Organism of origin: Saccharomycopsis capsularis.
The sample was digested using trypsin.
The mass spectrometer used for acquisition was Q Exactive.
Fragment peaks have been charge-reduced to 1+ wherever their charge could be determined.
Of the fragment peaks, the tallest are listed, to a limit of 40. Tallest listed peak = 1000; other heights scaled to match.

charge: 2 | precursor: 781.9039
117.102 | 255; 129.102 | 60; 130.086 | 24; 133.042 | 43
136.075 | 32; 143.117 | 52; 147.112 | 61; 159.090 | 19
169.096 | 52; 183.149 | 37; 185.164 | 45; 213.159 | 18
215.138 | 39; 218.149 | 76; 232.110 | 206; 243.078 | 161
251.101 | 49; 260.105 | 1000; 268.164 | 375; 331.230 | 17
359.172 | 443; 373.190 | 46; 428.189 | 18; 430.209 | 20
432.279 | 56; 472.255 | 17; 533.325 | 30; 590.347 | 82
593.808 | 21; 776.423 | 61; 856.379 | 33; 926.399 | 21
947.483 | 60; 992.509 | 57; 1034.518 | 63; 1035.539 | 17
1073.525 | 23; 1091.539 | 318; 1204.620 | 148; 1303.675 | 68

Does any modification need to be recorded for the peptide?
Yes; carbamidomethylation on C2.

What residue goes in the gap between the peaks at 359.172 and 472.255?
The residue matching the gap of 113.083 is leucine or isoleucine (L/I), residue mass 113.084.

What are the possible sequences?
VC(+57.02)VIGSGNWGTTIAK
How sure: confident

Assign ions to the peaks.
y(1)-18 129.10; y(1)-17 130.09; imm. C(cam) 133.04; y(1) 147.11; imm. W 159.09; int. VI-28 185.16; int. VI 213.16; int. TI 215.14; y(2) 218.15; a(2) 232.11; b(2) 260.11; y(3) 331.23; b(3) 359.17; int. C(+57.02)VI 373.19; int. C(+57.02)VIG 430.21; y(4) 432.28; b(4) 472.26; y(5) 533.33; y(6) 590.35; y(12)-18^2 593.81; y(7) 776.42; y(9) 947.48; y(10) 1034.52; y(11)-18 1073.53; y(11) 1091.54; y(12) 1204.62; y(13) 1303.68

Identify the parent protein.
Glycerol-3-phosphate dehydrogenase [NAD(+)] (DASC09_022750, A0AAV5QKB5, Saccharomycopsis crataegensis), residues 34 to 48.